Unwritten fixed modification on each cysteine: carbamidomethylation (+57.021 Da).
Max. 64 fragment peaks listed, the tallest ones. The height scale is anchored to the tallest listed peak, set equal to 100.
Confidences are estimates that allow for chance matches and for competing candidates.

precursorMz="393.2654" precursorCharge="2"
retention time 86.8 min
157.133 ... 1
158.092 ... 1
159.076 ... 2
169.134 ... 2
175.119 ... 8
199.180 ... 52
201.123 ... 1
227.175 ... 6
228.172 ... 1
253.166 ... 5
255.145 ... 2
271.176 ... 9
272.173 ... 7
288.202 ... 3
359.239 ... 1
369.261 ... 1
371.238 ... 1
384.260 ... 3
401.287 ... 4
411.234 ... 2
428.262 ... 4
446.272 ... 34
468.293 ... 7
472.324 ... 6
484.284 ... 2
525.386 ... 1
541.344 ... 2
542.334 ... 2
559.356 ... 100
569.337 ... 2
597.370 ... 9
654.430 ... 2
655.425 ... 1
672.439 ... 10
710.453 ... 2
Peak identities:
559.356	y5
199.180	a2
672.439	y6
271.176	y2-NH3
227.175	b2
472.324	y4
428.262	SAIR internal
401.287	y3
384.260	precursor-H2O++
288.202	y2
542.334	y5-NH3
541.344	y5-H2O
159.076	SA internal
654.430	b6
201.123	IS internal
Top hit: LISAIRL
P(correct): 0.99
Mods: none | Formula: C36H68N10O9 | Bonds covered: 6 of 6 | Protein match: Purine nucleoside phosphorylase (SPO0906, Q5LUZ6) | Position in protein: 245-251
Likely also present: LVRLDLPVPR, 3+, precursor 393.25. Ions: y1 175.119, y2 272.173, b3 369.261, y3 371.238, y4 468.293, b5 597.370, b6 710.453

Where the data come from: Organisms in this study: Alteromonas macleodii and Ruegeria pomeroyi DSS-3. Experimental condition: strain: DSS-3; material: cells; medium: glucose + acetate. Proteins were digested with trypsin. MS/MS acquired on Orbitrap Fusion.